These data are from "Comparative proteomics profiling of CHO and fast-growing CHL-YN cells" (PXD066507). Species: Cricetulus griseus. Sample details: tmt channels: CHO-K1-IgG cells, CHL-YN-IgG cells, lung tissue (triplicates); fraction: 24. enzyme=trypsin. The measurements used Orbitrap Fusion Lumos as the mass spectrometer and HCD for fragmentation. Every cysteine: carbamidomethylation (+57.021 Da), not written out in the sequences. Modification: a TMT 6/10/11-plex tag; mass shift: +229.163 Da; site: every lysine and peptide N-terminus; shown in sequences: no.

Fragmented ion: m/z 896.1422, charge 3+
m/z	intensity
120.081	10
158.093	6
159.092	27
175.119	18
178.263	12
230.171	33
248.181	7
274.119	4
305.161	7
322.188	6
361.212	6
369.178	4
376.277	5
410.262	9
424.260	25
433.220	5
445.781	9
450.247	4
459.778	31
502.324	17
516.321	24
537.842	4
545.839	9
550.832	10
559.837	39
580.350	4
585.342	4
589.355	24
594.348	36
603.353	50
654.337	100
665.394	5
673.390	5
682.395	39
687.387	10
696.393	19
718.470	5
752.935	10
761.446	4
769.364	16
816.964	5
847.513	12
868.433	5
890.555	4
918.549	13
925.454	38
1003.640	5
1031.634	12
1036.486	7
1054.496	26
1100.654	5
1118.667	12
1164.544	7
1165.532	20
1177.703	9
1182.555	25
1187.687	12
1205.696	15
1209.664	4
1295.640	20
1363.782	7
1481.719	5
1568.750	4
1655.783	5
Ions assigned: 654.337 = y5; 603.353 = b7++; 559.837 = b6++; 925.454 = y8; 594.348 = b7-H2O++; 230.171 = cleaved tag; 459.778 = b4++; 159.092 = immonium W; 1054.496 = y9; 424.260 = b3++; 1182.555 = y10; 516.321 = b5++; 1165.532 = y10-NH3; 1295.640 = y11; 696.393 = b8++; 175.119 = y1; 769.364 = y6; 1205.696 = b7; 918.549 = b4; 1031.634 = b5; 847.513 = b3; 1118.667 = b6; 1187.687 = b7-H2O; 120.081 = immonium F; 550.832 = b6-H2O++; 687.387 = b8-H2O++; 752.935 = b9++; 1177.703 = a7; 1164.544 = y10-H2O; 305.161 = y2-NH3; 1036.486 = y9-H2O; 361.212 = b1; 322.188 = y2; 158.093 = y1-NH3; 816.964 = b10++; 718.470 = b2; 1655.783 = y14; 1003.640 = a5; 433.220 = y3-NH3; 1100.654 = b6-H2O; 1481.719 = y12; 868.433 = y7; 1568.750 = y13; 890.555 = a4; 450.247 = y3; 274.119 = int. SW
Leading candidate: MKEALSSWLQEGVDGFQFR
Match confidence: confident
Modified residues: only the fixed ones; Precursor error: +2.1 ppm; Matched intensity: 82%; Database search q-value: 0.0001; Order not fixed by the main ion series: G15-F16